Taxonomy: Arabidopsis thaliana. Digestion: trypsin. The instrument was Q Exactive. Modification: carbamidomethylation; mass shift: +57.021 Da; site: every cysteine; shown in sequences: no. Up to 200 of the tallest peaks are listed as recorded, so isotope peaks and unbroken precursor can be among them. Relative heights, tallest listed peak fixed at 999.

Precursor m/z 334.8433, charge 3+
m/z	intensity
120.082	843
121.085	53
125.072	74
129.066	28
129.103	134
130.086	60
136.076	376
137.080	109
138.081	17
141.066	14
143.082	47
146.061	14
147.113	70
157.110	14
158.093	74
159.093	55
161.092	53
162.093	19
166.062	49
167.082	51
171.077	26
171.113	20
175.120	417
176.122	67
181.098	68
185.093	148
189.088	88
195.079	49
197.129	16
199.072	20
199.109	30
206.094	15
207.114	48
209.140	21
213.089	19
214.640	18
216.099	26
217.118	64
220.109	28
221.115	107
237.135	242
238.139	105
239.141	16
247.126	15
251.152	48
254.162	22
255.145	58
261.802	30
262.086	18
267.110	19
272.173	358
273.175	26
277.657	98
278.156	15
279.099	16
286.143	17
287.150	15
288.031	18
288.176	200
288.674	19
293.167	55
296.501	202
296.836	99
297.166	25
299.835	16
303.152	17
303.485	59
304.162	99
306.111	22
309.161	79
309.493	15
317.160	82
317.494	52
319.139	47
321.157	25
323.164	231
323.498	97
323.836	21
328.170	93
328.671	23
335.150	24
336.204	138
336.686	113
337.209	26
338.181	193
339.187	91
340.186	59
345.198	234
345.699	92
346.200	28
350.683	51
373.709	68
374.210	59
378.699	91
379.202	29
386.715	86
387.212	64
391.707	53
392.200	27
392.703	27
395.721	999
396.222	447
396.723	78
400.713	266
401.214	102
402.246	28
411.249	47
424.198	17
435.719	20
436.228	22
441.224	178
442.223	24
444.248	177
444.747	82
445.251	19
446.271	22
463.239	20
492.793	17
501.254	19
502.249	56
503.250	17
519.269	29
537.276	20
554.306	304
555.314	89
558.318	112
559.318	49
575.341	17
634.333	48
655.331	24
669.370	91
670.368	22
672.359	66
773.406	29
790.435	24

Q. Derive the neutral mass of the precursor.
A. Result 1001.508 Da; calc: (m/z − 1.00728) × 3.

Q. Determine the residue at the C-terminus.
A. R, that is, arginine.

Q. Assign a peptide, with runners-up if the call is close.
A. DPTNFRPR - confident

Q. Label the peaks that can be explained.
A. y1 at 175.120; y2 at 272.173; y3 2+ at 214.640; y4 at 575.341; y4 2+ at 288.176; y5 2+ at 345.198; y6 at 790.435; y6 2+ at 395.721; y7 2+ at 444.248; y7 3+ at 296.501; b2 at 213.089; y1-H2O at 157.110; y1-NH3 at 158.093; y2-H2O at 254.162; y2-NH3 at 255.145; y3-NH3 at 411.249; y4-NH3 at 558.318; y5-NH3 at 672.359; y5-NH3 2+ at 336.686; y6-NH3 at 773.406; y6-H2O 2+ at 386.715; y6-NH3 2+ at 387.212; b2-H2O at 195.079; a2 at 185.093; a3 at 286.143; int(PT-CO) at 171.113; int(PT-H2O) at 181.098; int(PT) at 199.109; int(TN) at 216.099; int(TNFR) at 519.269; Imm-F at 120.082; Imm-F isotope at 121.085; y1 isotope at 176.122; y2 isotope at 273.175; y7 3+ isotope at 296.836; y5 2+ isotope at 345.699; y5 2+ 2nd isotope at 346.200; y6 2+ isotope at 396.222; y6 2+ 2nd isotope at 396.723; y7 2+ isotope at 444.747; y7 2+ 2nd isotope at 445.251; y4-NH3 isotope at 559.318